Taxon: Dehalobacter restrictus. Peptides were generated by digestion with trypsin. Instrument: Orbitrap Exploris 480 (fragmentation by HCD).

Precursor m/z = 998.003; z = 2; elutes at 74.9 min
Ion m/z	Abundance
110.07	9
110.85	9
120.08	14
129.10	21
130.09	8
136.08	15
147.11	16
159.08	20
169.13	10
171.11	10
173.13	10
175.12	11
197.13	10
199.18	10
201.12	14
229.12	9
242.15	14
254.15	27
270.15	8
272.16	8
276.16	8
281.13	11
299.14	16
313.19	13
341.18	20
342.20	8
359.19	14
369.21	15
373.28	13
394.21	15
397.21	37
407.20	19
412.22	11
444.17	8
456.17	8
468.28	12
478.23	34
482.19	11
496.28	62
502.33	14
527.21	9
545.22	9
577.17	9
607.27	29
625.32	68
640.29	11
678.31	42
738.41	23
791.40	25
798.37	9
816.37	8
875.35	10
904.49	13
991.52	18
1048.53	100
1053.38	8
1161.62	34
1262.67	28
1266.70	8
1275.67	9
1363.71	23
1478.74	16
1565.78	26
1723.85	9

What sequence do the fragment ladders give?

The precursor's neutral mass is 1993.991 Da, given m/z 998.003 and charge 2+.

With water plus a proton (19.018) as the starting point, the y ladder from the C-terminus reads:
y1 147.11: +128.09 = K
y2 276.16: +129.05 = E
y3 407.20: +131.04 = M
y4 478.23: +71.03 = A
y5 607.27: +129.04 = E
y6 678.31: +71.04 = A
y7 791.40: +113.09 = L/I
y8 904.49: +113.09 = L/I
y9 991.52: +87.03 = S
y10 1048.53: +57.01 = G
y11 1161.62: +113.09 = L/I
y12 1262.67: +101.05 = T
y13 1363.71: +101.04 = T
y14 1478.74: +115.03 = D
y15 1565.78: +87.04 = S
y17 1723.85: +158.07 = a gap (could be A + S, or G + T, in either order)
From: last y ion; to: whole peptide (MH+); difference: 271.15 = a stretch that the mass alone does not identify

For the b series, read from the N-terminus and start from a proton (1.007):
b2 159.08: +158.07 = a gap (could be A + S, or G + T, in either order)
b3 272.16: +113.08 = L/I
b4 359.19: +87.03 = S

The complement of y 1565.78 lies 71.04 from b 359.19: A

These singly charged ions give only part of the sequence: [158.07]LSASDTTLGSLLAEAMEK. Mass does not tell L from I, so L stands for either.

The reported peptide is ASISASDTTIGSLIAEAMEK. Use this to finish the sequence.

AS weighs 158.069, for the gap of 158.07.
Whole peptide: calculated 1993.988 Da, measured 1993.991.

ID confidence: confident, 99%
Fragment ions: y(10) (1048.53) | y(6) (678.31) | y(11) (1161.62) | y(4) (478.23) | y(5) (607.27) | y(12) (1262.67) | b(3)-H2O (254.15) | y(15) (1565.78) | y(7) (791.40) | y(13) (1363.71) | y(1)-H2O (129.10) | b(2) (159.08) | b(4)-H2O (341.18) | y(3) (407.20) | y(9) (991.52) | y(14) (1478.74) | y(1) (147.11) | b(4) (359.19) | int(SI) (201.12) | y(8) (904.49) | b(5)-H2O (412.22) | int(SI-CO) (173.13) | int(IG) (171.11) | y(17) (1723.85) | b(3) (272.16) | y(2) (276.16) | y(1)-NH3 (130.09) | b(9)-H2O (816.37)